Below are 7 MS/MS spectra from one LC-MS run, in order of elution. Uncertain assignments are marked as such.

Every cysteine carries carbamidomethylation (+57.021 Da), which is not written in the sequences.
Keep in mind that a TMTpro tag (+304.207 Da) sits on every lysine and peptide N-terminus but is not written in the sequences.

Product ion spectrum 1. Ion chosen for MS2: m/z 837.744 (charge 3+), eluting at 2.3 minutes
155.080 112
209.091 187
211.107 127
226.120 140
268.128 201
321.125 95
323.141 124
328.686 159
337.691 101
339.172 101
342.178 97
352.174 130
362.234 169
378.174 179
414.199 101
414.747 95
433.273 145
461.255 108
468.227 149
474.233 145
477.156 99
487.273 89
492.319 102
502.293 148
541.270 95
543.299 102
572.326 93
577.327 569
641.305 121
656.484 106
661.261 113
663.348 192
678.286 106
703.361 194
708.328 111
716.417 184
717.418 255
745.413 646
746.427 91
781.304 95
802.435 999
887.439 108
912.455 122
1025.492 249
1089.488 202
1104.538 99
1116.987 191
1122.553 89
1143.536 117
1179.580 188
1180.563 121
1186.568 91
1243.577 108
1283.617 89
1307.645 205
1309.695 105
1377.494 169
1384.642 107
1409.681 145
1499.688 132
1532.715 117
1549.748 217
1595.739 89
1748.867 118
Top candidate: GASGPAGPP(+15.99)GAQGPP(+15.99)GLQGM(+15.99)P(+15.99)GER (0.35); or another sequence or form (0.65)
Precursor neutral mass: 2510.210 Da
Peaks accounted for:
155.080 112 unassigned
209.091 187 unassigned
211.107 127 unassigned
226.120 140 int GPA
268.128 201 int GPP(+15.99)
321.125 95 unassigned
323.141 124 unassigned
328.686 159 unassigned
337.691 101 unassigned
339.172 101 unassigned
342.178 97 unassigned
352.174 130 unassigned
362.234 169 b(1)
378.174 179 unassigned
414.199 101 unassigned
414.747 95 unassigned
433.273 145 b(2)
461.255 108 unassigned
468.227 149 unassigned
474.233 145 y(4)
477.156 99 unassigned
487.273 89 unassigned
492.319 102 unassigned
502.293 148 b(3)-H2O
541.270 95 unassigned
543.299 102 unassigned
572.326 93 unassigned
577.327 569 b(4)
641.305 121 unassigned
656.484 106 unassigned
661.261 113 y(6)-NH3
663.348 192 unassigned
678.286 106 y(6)
703.361 194 unassigned
708.328 111 unassigned
716.417 184 unassigned
717.418 255 a(6)
745.413 646 b(6)
746.427 91 unassigned
781.304 95 unassigned
802.435 999 b(7)
887.439 108 unassigned
912.455 122 y(9)-CH4SO
1025.492 249 y(10)-CH4SO
1089.488 202 y(10)
1104.538 99 unassigned
1116.987 191 unassigned
1122.553 89 y(11)-CH4SO
1143.536 117 unassigned
1179.580 188 y(12)-CH4SO
1180.563 121 unassigned
1186.568 91 y(11)
1243.577 108 y(12)
1283.617 89 unassigned
1307.645 205 b(13)-H2O
1309.695 105 unassigned
1377.494 169 unassigned
1384.642 107 unassigned
1409.681 145 unassigned
1499.688 132 y(15)
1532.715 117 unassigned
1549.748 217 unassigned
1595.739 89 unassigned
1748.867 118 unassigned

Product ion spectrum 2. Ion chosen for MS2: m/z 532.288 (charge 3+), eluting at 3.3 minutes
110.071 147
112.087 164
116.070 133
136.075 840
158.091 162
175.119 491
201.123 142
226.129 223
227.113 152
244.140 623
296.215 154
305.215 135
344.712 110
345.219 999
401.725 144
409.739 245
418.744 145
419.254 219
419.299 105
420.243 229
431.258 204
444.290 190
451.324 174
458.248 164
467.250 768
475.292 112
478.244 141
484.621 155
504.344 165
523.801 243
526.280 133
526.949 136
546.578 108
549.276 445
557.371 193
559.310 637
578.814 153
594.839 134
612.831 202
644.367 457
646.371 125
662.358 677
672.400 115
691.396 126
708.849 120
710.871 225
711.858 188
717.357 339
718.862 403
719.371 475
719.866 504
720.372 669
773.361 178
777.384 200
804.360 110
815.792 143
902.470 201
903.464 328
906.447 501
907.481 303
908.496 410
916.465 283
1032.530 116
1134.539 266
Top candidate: RLQ(+0.98)DDLATMAR (0.75); or RLDQ(+0.98)DLATMAR (0.20)
Precursor neutral mass: 1593.842 Da
Peaks accounted for (best match):
110.071 147 unassigned
112.087 164 immonium R-NH3
116.070 133 unassigned
136.075 840 unassigned
158.091 162 y(1)-NH3
175.119 491 y(1)
201.123 142 unassigned
226.129 223 unassigned
227.113 152 unassigned
244.140 623 unassigned
296.215 154 unassigned
305.215 135 cleaved tag
344.712 110 unassigned
345.219 999 unassigned
401.725 144 unassigned
409.739 245 b(4) 2+
418.744 145 unassigned
419.254 219 unassigned
419.299 105 unassigned
420.243 229 unassigned
431.258 204 unassigned
444.290 190 unassigned
451.324 174 unassigned
458.248 164 b(5)-H2O 2+
467.250 768 b(5) 2+
475.292 112 unassigned
478.244 141 y(4)
484.621 155 unassigned
504.344 165 unassigned
523.801 243 b(6) 2+
526.280 133 p-H2O 3+
526.949 136 unassigned
546.578 108 unassigned
549.276 445 y(5)
557.371 193 b(2)-NH3
559.310 637 b(7) 2+
578.814 153 unassigned
594.839 134 unassigned
612.831 202 unassigned
644.367 457 y(6)-H2O
646.371 125 unassigned
662.358 677 y(6)
672.400 115 unassigned
691.396 126 unassigned
708.849 120 unassigned
710.871 225 b(10) 2+
711.858 188 unassigned
717.357 339 unassigned
718.862 403 unassigned
719.371 475 unassigned
719.866 504 unassigned
720.372 669 unassigned
773.361 178 unassigned
777.384 200 y(7)
804.360 110 unassigned
815.792 143 unassigned
902.470 201 unassigned
903.464 328 unassigned
906.447 501 unassigned
907.481 303 unassigned
908.496 410 unassigned
916.465 283 b(5)-NH3
1032.530 116 unassigned
1134.539 266 y(10)

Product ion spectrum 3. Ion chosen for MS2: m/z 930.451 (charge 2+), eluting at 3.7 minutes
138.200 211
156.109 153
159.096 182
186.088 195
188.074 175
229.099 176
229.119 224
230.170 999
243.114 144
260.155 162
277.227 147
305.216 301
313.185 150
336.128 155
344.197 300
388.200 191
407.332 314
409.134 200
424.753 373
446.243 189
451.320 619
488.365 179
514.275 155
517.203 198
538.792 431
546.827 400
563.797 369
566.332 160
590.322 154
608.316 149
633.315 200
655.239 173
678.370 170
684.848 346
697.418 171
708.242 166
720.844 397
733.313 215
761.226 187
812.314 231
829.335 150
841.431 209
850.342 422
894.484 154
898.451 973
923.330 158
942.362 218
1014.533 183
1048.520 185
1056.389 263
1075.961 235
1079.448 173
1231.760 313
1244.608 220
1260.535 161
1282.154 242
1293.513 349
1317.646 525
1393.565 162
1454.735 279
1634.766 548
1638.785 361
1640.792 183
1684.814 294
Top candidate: unidentified
Precursor neutral mass: 1858.887 Da

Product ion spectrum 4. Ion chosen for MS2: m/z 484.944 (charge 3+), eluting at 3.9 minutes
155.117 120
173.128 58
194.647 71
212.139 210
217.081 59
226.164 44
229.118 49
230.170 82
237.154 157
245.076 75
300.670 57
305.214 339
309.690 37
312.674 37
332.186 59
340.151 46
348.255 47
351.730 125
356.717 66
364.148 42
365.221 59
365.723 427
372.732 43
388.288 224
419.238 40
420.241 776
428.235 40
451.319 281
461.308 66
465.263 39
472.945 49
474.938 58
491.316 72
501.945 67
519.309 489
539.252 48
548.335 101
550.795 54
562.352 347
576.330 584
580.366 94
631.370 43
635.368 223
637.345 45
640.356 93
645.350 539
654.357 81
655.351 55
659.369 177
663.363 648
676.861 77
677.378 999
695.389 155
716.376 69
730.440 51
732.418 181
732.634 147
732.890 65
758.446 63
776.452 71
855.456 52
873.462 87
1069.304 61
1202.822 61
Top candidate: DVGSLD(-18.01)EK (0.85); or another sequence or form (0.15)
Source protein: Protein S100-A13 (S100A13, Q99584) | Organism: Homo sapiens | Precursor neutral mass: 1451.810 Da
Peaks accounted for:
155.117 120 unassigned
173.128 58 unassigned
194.647 71 unassigned
212.139 210 unassigned
217.081 59 unassigned
226.164 44 y(1) 2+
229.118 49 unassigned
230.170 82 unassigned
237.154 157 unassigned
245.076 75 unassigned
300.670 57 unassigned
305.214 339 cleaved tag
309.690 37 unassigned
312.674 37 unassigned
332.186 59 unassigned
340.151 46 int LD(-18.01)E
348.255 47 unassigned
351.730 125 unassigned
356.717 66 unassigned
364.148 42 unassigned
365.221 59 unassigned
365.723 427 unassigned
372.732 43 unassigned
388.288 224 unassigned
419.238 40 unassigned
420.241 776 b(1)
428.235 40 unassigned
451.319 281 y(1)
461.308 66 unassigned
465.263 39 unassigned
472.945 49 unassigned
474.938 58 unassigned
491.316 72 a(2)
501.945 67 unassigned
519.309 489 b(2)
539.252 48 unassigned
548.335 101 a(3)
550.795 54 unassigned
562.352 347 y(2)-H2O
576.330 584 b(3)
580.366 94 y(2)
631.370 43 unassigned
635.368 223 a(4)
637.345 45 unassigned
640.356 93 unassigned
645.350 539 b(4)-H2O
654.357 81 unassigned
655.351 55 unassigned
659.369 177 y(3)-H2O
663.363 648 b(4)
676.861 77 unassigned
677.378 999 y(3)
695.389 155 unassigned
716.376 69 unassigned
730.440 51 unassigned
732.418 181 unassigned
732.634 147 unassigned
732.890 65 unassigned
758.446 63 unassigned
776.452 71 b(5)
855.456 52 b(6)-H2O
873.462 87 b(6)
1069.304 61 unassigned
1202.822 61 unassigned

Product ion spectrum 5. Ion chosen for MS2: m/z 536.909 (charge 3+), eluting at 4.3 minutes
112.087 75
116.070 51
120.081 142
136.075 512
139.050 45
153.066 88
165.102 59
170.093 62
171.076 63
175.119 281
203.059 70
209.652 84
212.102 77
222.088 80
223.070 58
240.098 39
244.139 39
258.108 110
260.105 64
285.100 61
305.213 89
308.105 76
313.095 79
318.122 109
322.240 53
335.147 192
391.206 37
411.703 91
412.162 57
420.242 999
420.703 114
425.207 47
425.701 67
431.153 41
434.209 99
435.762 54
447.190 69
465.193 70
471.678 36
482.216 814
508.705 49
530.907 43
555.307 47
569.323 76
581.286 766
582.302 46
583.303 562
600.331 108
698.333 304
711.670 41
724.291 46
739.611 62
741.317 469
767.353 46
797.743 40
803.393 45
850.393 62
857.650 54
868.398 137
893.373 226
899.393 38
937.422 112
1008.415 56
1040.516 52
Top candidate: DYDST(-18.01)CVFCR (0.50); or DYDS(-18.01)TCVFCR (0.40)
Source protein: Adenosine 5'-monophosphoramidase HINT3 (HINT3, Q9NQE9) | Organism: Homo sapiens | Precursor neutral mass: 1607.705 Da
Peaks accounted for (best match):
112.087 75 immonium R-NH3
116.070 51 unassigned
120.081 142 immonium F
136.075 512 immonium Y
139.050 45 unassigned
153.066 88 int ST(-18.01)-H2O
165.102 59 unassigned
170.093 62 unassigned
171.076 63 int ST(-18.01)
175.119 281 y(1)
203.059 70 unassigned
209.652 84 unassigned
212.102 77 unassigned
222.088 80 unassigned
223.070 58 unassigned
240.098 39 unassigned
244.139 39 unassigned
258.108 110 unassigned
260.105 64 int CV
285.100 61 unassigned
305.213 89 cleaved tag
308.105 76 int FC
313.095 79 unassigned
318.122 109 y(2)-NH3
322.240 53 unassigned
335.147 192 y(2)
391.206 37 unassigned
411.703 91 unassigned
412.162 57 unassigned
420.242 999 b(1)
420.703 114 unassigned
425.207 47 unassigned
425.701 67 unassigned
431.153 41 unassigned
434.209 99 unassigned
435.762 54 unassigned
447.190 69 y(7)-H2O 2+
465.193 70 y(3)-NH3
471.678 36 unassigned
482.216 814 y(3)
508.705 49 unassigned
530.907 43 p-H2O 3+
555.307 47 a(2)
569.323 76 unassigned
581.286 766 y(4)
582.302 46 unassigned
583.303 562 b(2)
600.331 108 unassigned
698.333 304 b(3)
711.670 41 unassigned
724.291 46 y(5)-NH3
739.611 62 unassigned
741.317 469 y(5)
767.353 46 b(4)-H2O
797.743 40 unassigned
803.393 45 unassigned
850.393 62 b(5)-H2O
857.650 54 unassigned
868.398 137 b(5)
893.373 226 y(7)-H2O
899.393 38 unassigned
937.422 112 unassigned
1008.415 56 y(8)-H2O
1040.516 52 unassigned

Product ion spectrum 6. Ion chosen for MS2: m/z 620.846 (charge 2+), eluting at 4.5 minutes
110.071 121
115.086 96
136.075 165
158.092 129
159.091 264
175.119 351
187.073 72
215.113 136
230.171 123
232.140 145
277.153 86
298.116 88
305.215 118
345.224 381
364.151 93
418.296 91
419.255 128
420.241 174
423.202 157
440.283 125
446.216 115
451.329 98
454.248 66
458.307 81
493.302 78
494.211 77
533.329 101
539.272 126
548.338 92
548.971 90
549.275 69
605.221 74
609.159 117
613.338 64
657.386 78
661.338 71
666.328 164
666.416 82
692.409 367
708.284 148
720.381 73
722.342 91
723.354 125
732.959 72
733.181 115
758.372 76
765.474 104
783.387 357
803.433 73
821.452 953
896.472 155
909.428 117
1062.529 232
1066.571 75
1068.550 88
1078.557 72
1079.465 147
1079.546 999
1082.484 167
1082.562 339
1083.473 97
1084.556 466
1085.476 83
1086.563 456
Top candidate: DEAYLIGR (0.99)
Source protein: Pyruvate carboxylase, mitochondrial (PC, P11498) | Organism: Homo sapiens | Precursor neutral mass: 1239.677 Da
Peaks accounted for:
110.071 121 unassigned
115.086 96 unassigned
136.075 165 immonium Y
158.092 129 y(1)-NH3
159.091 264 unassigned
175.119 351 y(1)
187.073 72 unassigned
215.113 136 y(2)-NH3
230.171 123 unassigned
232.140 145 y(2)
277.153 86 unassigned
298.116 88 unassigned
305.215 118 cleaved tag
345.224 381 y(3)
364.151 93 int EAY
418.296 91 unassigned
419.255 128 unassigned
420.241 174 b(1)
423.202 157 unassigned
440.283 125 unassigned
446.216 115 unassigned
451.329 98 unassigned
454.248 66 unassigned
458.307 81 y(4)
493.302 78 unassigned
494.211 77 unassigned
533.329 101 unassigned
539.272 126 unassigned
548.338 92 unassigned
548.971 90 unassigned
549.275 69 unassigned
605.221 74 unassigned
609.159 117 unassigned
613.338 64 unassigned
657.386 78 unassigned
661.338 71 unassigned
666.328 164 unassigned
666.416 82 unassigned
692.409 367 y(6)
708.284 148 unassigned
720.381 73 unassigned
722.342 91 unassigned
723.354 125 unassigned
732.959 72 unassigned
733.181 115 unassigned
758.372 76 unassigned
765.474 104 unassigned
783.387 357 b(4)
803.433 73 y(7)-H2O
821.452 953 y(7)
896.472 155 b(5)
909.428 117 unassigned
1062.529 232 unassigned
1066.571 75 b(7)
1068.550 88 unassigned
1078.557 72 unassigned
1079.465 147 unassigned
1079.546 999 unassigned
1082.484 167 unassigned
1082.562 339 unassigned
1083.473 97 unassigned
1084.556 466 unassigned
1085.476 83 unassigned
1086.563 456 unassigned

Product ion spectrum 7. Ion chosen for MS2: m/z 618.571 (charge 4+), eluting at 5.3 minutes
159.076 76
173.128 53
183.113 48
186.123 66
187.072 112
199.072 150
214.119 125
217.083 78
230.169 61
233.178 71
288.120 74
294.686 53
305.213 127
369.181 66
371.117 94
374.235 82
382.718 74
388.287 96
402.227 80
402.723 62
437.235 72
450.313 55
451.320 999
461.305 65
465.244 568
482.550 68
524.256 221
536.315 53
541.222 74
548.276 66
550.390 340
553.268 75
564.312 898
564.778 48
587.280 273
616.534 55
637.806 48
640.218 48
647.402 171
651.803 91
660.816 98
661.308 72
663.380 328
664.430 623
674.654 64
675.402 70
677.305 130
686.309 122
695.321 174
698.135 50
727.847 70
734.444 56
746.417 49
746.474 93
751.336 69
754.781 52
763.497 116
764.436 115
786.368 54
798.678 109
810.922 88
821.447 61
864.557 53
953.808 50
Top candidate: no peptide assigned
Precursor neutral mass: 2470.255 Da

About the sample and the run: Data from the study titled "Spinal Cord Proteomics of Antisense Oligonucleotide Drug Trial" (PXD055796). Organism(s): Homo sapiens. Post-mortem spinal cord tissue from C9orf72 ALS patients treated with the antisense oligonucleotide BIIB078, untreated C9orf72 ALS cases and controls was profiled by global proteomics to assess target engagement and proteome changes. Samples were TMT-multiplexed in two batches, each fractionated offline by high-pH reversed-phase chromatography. Sample details: run type: fraction series; material: spinal cord tissue; extract: high-pH reversed-phase peptide fraction; fraction: 55. The protease used was trypsin. Spectra were recorded on Orbitrap Astral using HCD fragmentation.